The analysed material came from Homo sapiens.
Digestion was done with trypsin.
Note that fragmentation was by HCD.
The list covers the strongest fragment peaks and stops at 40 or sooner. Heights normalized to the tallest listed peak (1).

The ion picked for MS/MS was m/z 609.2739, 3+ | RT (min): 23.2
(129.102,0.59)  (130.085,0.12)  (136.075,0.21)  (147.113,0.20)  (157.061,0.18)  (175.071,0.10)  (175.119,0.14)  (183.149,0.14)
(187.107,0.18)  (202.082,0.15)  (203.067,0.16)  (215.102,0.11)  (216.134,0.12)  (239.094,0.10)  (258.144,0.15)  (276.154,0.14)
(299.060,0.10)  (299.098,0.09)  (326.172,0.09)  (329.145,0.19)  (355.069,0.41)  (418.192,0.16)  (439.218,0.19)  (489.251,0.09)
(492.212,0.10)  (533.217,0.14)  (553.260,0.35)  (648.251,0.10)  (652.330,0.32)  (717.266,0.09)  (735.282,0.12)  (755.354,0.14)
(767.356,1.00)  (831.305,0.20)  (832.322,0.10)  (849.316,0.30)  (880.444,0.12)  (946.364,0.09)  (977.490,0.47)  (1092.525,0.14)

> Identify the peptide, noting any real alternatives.
GGSDDSSKDPIDVNYEK
Match confidence: 0.99

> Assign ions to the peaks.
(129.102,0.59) [y1-H2O]  (130.085,0.12) [y1-NH3]  (136.075,0.21) [Y immonium]  (147.113,0.20) [y1]  (157.061,0.18) [SS-H2O internal]  (175.071,0.10) [SS internal]  (175.119,0.14) [n/a]  (183.149,0.14) [n/a]
(187.107,0.18) [DV-CO internal]  (202.082,0.15) [b3]  (203.067,0.16) [SD internal]  (215.102,0.11) [DV internal]  (216.134,0.12) [SK internal]  (239.094,0.10) [n/a]  (258.144,0.15) [y2-H2O]  (276.154,0.14) [y2]
(299.060,0.10) [n/a]  (299.098,0.09) [b4-H2O]  (326.172,0.09) [DPI internal]  (329.145,0.19) [DVN internal]  (355.069,0.41) [n/a]  (418.192,0.16) [DSSK internal]  (439.218,0.19) [y3]  (489.251,0.09) [y8²⁺]
(492.212,0.10) [DVNY internal]  (533.217,0.14) [n/a]  (553.260,0.35) [y4]  (648.251,0.10) [n/a]  (652.330,0.32) [y5]  (717.266,0.09) [b8-NH3]  (735.282,0.12) [n/a]  (755.354,0.14) [y13²⁺]
(767.356,1.00) [y6]  (831.305,0.20) [b9-H2O]  (832.322,0.10) [n/a]  (849.316,0.30) [b9]  (880.444,0.12) [y7]  (946.364,0.09) [b10]  (977.490,0.47) [y8]  (1092.525,0.14) [y9]

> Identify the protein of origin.
Poly [ADP-ribose] polymerase 1 (PARP1, P09874), residues 780 to 796.

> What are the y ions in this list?
y1, y2, y3, y4, y5, y6, y7, y8, y9 and y13.